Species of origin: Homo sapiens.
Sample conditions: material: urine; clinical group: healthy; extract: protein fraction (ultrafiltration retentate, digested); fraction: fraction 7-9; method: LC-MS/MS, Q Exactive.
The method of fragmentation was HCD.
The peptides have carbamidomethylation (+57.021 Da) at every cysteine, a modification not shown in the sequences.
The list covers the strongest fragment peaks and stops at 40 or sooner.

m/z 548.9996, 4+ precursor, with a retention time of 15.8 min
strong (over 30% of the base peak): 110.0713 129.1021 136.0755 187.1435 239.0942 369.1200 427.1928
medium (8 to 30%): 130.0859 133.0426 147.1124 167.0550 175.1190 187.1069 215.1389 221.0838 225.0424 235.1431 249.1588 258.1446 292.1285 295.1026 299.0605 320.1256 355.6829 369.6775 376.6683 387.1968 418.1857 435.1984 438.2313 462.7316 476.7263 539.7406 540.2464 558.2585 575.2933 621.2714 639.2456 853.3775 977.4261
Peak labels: {"110.0713": "immonium H", "129.1021": "y1-H2O", "130.0859": "y1-NH3", "133.0426": "immonium C(cam)", "136.0755": "immonium Y", "147.1124": "y1", "187.1435": "a2", "215.1389": "b2", "258.1446": "y2-NH3", "292.1285": "internal-YQ", "369.6775": "b6++", "418.1857": "b7-H2O++", "427.1928": "b7++", "438.2313": "y3", "476.7263": "b8++", "539.7406": "y9++", "540.2464": "y9++ 13C", "558.2585": "b9++", "575.2933": "y4", "621.2714": "y10++", "853.3775": "b7", "977.4261": "y8"}
Sequences that fit:
* TLDRDHDVYTGNCAHYQK - 99%
Mods: only the fixed ones; Molecular formula: C92H137N29O32S; Theoretical neutral mass: 2191.9705 Da; Share of listed intensity explained: 61%; Bonds covered: 9 of 17; Protein match: Angiopoietin-related protein 2 (ANGPTL2, Q9UKU9); Residues: 418-435; Observed mass: 2191.969 Da; Order taken from the database: T1-L2, D3-H6, G11-A14, Y16-Q17